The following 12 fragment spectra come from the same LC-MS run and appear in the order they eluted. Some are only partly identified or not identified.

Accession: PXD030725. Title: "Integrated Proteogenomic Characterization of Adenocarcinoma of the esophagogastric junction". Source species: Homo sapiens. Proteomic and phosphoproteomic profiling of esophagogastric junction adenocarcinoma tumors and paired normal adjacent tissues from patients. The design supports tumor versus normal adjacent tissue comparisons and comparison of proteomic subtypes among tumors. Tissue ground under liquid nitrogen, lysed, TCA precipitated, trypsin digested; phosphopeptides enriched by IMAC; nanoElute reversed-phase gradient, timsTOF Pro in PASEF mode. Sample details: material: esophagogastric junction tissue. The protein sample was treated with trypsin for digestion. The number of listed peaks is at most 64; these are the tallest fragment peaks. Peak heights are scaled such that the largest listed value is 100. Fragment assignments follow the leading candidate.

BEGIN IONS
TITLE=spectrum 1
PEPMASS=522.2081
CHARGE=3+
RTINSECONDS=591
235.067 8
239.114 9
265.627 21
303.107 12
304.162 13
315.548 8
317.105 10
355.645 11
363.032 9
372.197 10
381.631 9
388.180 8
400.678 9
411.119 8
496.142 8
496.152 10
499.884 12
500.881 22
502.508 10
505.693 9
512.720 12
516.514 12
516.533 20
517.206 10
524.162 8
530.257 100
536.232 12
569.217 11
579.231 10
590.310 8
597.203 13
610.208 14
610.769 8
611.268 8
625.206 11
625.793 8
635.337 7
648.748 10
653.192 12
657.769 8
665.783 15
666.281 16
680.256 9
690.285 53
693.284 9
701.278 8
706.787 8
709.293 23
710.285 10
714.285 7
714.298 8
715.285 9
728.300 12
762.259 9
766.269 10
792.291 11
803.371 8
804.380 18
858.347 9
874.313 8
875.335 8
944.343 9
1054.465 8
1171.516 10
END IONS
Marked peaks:
- 265.627: y4++
- 304.162: y2
- 317.105: b5++
- 381.631: b6++
- 496.152: b4
- 500.881: p-CH4SO+++
- 516.533: p-NH3+++
- 530.257: y4
- 569.217: b5-CH4SO
- 665.783: y10++
- 666.281: y10++ isotope
- 690.285: y5
- 709.293: y11++
- 762.259: b6
- 803.371: y6
- 875.335: b7
Plausible peptides:
1. M(+15.99)SC(+57.02)THELC(+57.02)PEER	0.99
Calculated monoisotopic mass: 1563.6116 Da
Bonds covered: 8 of 11
Specificity: one end was not made by the enzyme
Order taken from the database: C3-T4, P9-E10, E11-R12

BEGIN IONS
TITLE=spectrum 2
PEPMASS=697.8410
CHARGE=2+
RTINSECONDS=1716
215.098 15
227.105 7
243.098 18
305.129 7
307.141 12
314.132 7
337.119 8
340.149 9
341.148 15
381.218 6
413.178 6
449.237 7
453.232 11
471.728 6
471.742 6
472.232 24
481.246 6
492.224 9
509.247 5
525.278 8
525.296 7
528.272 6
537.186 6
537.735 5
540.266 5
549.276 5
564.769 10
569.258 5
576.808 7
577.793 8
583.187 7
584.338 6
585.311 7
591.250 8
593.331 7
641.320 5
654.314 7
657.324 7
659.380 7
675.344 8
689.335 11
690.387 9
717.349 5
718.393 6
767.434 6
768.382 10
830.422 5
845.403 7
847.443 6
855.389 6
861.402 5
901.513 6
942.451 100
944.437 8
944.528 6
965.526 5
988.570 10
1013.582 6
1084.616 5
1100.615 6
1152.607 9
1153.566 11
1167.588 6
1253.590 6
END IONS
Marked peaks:
- 243.098: b2
- 340.149: b3
- 453.232: b4
- 471.728: y9++
- 528.272: y10++
- 576.808: y11++
- 641.320: y12++
- 689.335: p-NH3++
- 845.403: y8
- 942.451: y9
- 1152.607: y11
Plausible peptides:
1. (+26.02)-SEPIPESNDGPVK	0.35

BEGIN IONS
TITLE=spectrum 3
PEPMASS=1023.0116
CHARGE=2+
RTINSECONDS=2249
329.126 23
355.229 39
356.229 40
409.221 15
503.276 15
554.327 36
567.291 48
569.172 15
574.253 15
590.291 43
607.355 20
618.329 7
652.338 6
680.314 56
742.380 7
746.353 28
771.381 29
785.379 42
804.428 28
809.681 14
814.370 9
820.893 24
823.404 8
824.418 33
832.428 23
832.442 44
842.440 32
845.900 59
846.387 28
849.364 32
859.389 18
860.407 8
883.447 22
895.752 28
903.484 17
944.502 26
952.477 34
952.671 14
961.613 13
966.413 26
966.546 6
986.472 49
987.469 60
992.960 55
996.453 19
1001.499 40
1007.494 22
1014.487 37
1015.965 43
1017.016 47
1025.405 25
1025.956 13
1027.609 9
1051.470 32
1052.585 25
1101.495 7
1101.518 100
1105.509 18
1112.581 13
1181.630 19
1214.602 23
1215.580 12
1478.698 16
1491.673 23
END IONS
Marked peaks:
- 355.229: b4
- 409.221: y3
- 554.327: b6
- 567.291: y5
- 680.314: y11-H2O++
- 746.353: y12++
- 823.404: y7
- 845.900: y14++
- 944.502: b9
- 986.472: y8
- 987.469: y17++
- 1014.487: p-NH3++
- 1101.518: y9
- 1214.602: y10
- 1478.698: b13
- 1491.673: y12
Plausible peptides:
1. AALVAQNYIN(+0.98)YQQGTPHR	0.60

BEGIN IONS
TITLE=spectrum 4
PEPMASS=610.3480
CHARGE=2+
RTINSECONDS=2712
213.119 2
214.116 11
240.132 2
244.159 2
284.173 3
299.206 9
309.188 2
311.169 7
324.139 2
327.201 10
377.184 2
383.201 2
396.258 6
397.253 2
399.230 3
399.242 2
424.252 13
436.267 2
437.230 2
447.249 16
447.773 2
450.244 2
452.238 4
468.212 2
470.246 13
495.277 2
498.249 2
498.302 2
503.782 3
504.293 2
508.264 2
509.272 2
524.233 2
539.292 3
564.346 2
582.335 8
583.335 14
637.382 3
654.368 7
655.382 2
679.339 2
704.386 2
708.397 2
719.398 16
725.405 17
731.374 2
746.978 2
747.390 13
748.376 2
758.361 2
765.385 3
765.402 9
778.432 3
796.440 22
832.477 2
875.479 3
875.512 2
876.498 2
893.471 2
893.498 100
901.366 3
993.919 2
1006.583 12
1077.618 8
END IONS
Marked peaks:
- 214.116: b3
- 240.132: int. PAA
- 284.173: y2
- 299.206: a4
- 309.188: b4-H2O
- 311.169: int. PAAA
- 327.201: b4
- 396.258: a5
- 424.252: b5
- 437.230: int. LWH
- 447.249: y8++
- 452.238: y3-H2O
- 470.246: y3
- 495.277: y9-NH3++
- 508.264: int. ALWH
- 583.335: y4
- 654.368: y5
- 725.405: y6
- 796.440: y7
- 893.498: y8
- 1006.583: y9
- 1077.618: y10
Plausible peptides:
1. AAALPAAALWHK	0.99
Calculated monoisotopic mass: 1218.6873 Da
Bonds covered: 9 of 11
Specificity: one end was not made by the enzyme
Order taken from the database: H11-K12

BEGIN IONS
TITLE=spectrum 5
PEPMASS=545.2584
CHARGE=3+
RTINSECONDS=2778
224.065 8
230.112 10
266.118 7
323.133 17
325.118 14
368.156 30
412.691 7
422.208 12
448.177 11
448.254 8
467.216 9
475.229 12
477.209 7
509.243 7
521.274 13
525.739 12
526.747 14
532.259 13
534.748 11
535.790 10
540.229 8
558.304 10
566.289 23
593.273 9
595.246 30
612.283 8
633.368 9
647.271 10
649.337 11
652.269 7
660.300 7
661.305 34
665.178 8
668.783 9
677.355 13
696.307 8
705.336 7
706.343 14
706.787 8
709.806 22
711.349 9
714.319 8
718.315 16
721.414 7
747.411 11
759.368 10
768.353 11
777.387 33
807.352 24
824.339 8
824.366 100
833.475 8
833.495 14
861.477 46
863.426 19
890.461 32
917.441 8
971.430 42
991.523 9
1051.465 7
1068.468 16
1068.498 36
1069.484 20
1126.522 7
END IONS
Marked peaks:
- 368.156: int. VN(-17.03)GN
- 412.691: y6++
- 477.209: y7-H2O++
- 525.739: y8-H2O++
- 532.259: y4
- 534.748: y8++
- 566.289: b6
- 661.305: y5
- 668.783: y11++
- 709.806: y12-NH3++
- 718.315: y12++
- 807.352: y6-NH3
- 824.366: y6
- 971.430: y7
- 1051.465: y8-NH3
- 1068.498: y8
Plausible peptides:
1. VVVN(-17.03)GNPFYEYGHR	0.35
2. VVVNGN(-17.03)PFYEYGHR	0.35
These differ only in where the modification sits.

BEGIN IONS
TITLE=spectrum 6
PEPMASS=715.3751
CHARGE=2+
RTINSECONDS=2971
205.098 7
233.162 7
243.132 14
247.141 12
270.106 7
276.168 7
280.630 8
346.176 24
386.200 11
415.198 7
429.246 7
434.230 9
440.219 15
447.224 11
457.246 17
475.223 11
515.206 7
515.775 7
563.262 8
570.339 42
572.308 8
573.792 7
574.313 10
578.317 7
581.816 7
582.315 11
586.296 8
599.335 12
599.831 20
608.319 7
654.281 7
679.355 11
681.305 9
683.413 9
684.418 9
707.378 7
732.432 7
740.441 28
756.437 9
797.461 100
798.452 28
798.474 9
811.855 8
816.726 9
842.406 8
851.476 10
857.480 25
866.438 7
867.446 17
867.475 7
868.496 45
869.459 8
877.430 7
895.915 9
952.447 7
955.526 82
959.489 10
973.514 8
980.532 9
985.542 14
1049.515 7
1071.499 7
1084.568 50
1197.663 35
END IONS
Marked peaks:
- 205.098: a2
- 243.132: int. LE
- 346.176: b3
- 440.219: y4-NH3
- 447.224: a4
- 457.246: y4
- 475.223: b4
- 570.339: y5
- 599.335: y12++
- 683.413: y6
- 740.441: y7
- 797.461: y8
- 842.406: b9-H2O
- 851.476: y9-NH3
- 868.496: y9
- 955.526: y10
- 973.514: b10
- 1084.568: y11
- 1197.663: y12
Plausible peptides:
1. TMLESAGGLIQT(-18.01)AR	0.85
Calculated monoisotopic mass: 1428.7395 Da
Bonds covered: 9 of 13
Order taken from the database: T1-M2, Q11-R14

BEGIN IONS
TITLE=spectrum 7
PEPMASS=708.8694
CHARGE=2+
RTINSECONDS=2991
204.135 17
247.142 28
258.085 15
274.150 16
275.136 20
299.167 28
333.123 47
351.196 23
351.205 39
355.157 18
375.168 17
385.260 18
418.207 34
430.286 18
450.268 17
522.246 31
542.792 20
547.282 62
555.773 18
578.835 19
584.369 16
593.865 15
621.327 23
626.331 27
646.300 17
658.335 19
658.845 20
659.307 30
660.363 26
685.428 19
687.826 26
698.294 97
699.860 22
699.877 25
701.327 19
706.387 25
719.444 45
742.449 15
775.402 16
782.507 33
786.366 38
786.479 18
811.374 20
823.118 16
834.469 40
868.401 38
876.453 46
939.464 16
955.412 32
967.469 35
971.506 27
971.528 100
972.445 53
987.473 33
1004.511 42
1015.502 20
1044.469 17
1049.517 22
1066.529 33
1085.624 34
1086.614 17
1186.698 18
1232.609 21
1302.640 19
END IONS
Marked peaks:
- 204.135: y2
- 333.123: b3
- 351.205: y3
- 450.268: y4
- 658.335: y12++
- 698.294: b6
- 699.860: p-H2O++
- 719.444: y7
- 811.374: b7
- 834.469: y8
- 868.401: b8
- 939.464: a9
- 967.469: b9
- 971.528: y9
- 1066.529: b10
Plausible peptides:
1. TC(+57.02)AIHDLGVVFGK	0.99
Calculated monoisotopic mass: 1415.7231 Da
Bonds covered: 10 of 12
Specificity: one end was not made by the enzyme
Order taken from the database: C2-A3, G12-K13

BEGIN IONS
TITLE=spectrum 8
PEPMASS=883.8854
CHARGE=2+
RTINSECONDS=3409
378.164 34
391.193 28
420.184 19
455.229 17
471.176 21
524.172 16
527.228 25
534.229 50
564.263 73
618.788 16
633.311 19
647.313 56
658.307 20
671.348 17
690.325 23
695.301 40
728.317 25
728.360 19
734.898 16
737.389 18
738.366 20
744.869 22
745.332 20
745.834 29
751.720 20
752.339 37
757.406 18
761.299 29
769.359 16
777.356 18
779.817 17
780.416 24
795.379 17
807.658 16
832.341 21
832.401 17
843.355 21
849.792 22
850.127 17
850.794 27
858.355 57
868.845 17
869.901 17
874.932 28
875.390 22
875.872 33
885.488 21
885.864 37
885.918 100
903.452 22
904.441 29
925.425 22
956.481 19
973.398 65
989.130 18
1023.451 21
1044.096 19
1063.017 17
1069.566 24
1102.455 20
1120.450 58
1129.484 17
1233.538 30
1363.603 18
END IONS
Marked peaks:
- 420.184: int. YQQ
- 534.229: b4
- 564.263: y5
- 647.313: b5
- 695.301: y6
- 745.332: y12++
- 745.834: y12++ isotope
- 777.356: b6-NH3
- 858.355: y7
- 875.390: p-NH3++
- 973.398: y8
- 1102.455: y9-H2O
- 1120.450: y9
- 1233.538: y10
Plausible peptides:
1. NYQQLFDYMN(+0.98)SQSK	0.60
2. NYQQLFDYMNSQ(+0.98)SK	0.25
These differ only in where the modification sits.

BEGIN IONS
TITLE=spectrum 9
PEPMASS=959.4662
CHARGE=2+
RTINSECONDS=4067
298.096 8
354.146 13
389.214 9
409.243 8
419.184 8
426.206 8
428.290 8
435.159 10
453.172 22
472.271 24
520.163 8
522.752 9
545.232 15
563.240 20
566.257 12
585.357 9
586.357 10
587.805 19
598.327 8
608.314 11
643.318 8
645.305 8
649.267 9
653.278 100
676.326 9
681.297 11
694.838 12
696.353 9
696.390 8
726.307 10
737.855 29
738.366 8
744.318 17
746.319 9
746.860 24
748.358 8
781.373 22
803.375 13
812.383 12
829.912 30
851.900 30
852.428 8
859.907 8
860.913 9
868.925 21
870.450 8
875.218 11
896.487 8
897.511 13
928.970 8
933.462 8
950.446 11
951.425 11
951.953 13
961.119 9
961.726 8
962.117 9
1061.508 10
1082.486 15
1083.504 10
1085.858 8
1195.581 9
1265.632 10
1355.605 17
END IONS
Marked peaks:
- 298.096: b2
- 409.243: int. PPTI
- 426.206: y3
- 522.752: b10-NH3++
- 587.805: b11++
- 653.278: b6
- 694.838: b14-NH3++
- 726.307: y7-H2O
- 737.855: b15-H2O++
- 744.318: y7
- 746.860: b15++
- 803.375: b16-H2O++
- 812.383: b16++
- 859.907: b17-H2O++
- 868.925: b17++
- 950.446: p-H2O++
- 1061.508: b10
- 1265.632: y12
Plausible peptides:
1. HC(+57.02)GNIAPPTIISSGSMLY	0.75

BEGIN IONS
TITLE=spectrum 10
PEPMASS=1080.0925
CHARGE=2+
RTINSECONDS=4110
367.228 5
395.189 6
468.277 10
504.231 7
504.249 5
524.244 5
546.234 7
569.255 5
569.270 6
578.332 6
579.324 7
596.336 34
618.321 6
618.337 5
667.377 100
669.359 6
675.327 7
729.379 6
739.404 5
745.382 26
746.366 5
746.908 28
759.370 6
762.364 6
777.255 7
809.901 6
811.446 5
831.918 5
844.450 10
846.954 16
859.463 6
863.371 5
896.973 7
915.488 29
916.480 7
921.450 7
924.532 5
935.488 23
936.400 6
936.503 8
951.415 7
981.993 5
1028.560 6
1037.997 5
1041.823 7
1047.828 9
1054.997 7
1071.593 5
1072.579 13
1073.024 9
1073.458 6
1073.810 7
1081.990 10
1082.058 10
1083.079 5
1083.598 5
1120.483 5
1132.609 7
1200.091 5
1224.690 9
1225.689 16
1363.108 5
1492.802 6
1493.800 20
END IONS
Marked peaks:
- 367.228: b4
- 468.277: b5
- 504.249: y4
- 578.332: b6-H2O
- 579.324: b6-NH3
- 596.336: b6
- 667.377: b7
- 745.382: y6
- 746.908: y14++
- 844.450: y7
- 896.973: y17++
- 915.488: y8
- 935.488: b10
- 1028.560: y9
- 1071.593: p-NH3++
- 1224.690: y11
- 1492.802: y14
Plausible peptides:
1. (+26.02)-LGGLTQAPGNPVLAVQINQDK	0.90
Calculated monoisotopic mass: 2158.1746 Da
Bonds covered: 10 of 20
Order taken from the database: L1-L4, P8-N10, P11-V12, Q16-I17, N18-K21

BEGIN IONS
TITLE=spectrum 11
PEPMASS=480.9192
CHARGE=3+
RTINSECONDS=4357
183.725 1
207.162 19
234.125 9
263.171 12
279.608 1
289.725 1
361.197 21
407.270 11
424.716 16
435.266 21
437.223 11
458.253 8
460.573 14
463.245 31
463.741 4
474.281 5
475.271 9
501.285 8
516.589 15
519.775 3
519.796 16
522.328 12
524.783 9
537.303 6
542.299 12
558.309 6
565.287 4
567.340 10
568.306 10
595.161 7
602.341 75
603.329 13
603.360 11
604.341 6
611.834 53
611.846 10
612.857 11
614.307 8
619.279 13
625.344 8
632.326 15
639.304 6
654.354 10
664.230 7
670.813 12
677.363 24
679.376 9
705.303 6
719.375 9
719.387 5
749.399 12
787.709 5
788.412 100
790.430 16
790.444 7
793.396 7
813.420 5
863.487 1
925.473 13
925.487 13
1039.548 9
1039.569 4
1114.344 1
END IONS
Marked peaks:
- 361.197: y2
- 463.245: y7++
- 474.281: y3
- 602.341: y5
- 603.329: y10-NH3++
- 611.846: y10++
- 677.363: y11++
- 788.412: y6
- 925.473: y7
Plausible peptides:
1. SMALLHWGALWR	0.99
Calculated monoisotopic mass: 1439.7496 Da
Bonds covered: 7 of 11
Specificity: one end was not made by the enzyme
Order taken from the database: A3-L5, G8-A9, W11-R12

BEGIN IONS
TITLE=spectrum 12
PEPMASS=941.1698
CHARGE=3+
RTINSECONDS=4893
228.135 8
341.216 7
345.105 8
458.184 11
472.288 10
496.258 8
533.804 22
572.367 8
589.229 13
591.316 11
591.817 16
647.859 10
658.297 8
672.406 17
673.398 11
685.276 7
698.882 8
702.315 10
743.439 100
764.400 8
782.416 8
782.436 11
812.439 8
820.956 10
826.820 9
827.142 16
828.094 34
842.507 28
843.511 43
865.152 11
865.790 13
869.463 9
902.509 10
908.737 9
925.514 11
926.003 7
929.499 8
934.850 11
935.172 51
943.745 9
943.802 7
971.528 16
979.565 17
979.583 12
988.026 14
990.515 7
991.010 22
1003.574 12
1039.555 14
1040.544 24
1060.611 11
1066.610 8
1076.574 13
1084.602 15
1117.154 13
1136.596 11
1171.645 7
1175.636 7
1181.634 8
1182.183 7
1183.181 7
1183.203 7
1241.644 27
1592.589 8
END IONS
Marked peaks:
- 228.135: a3
- 764.400: y16++
- 812.439: y17-NH3++
- 820.956: y17++
- 869.463: y18-H2O++
- 934.850: p-H2O+++
- 935.172: p-NH3+++
Plausible peptides:
1. APSPARPFLKDLHARPAAPGPAVPSSGR at M+1	0.60
2. HILETSKVDYVLFQAATAIM(+15.99)EAVVR at M+1	0.05
More than one peptide fits the precursor and some of the fragments.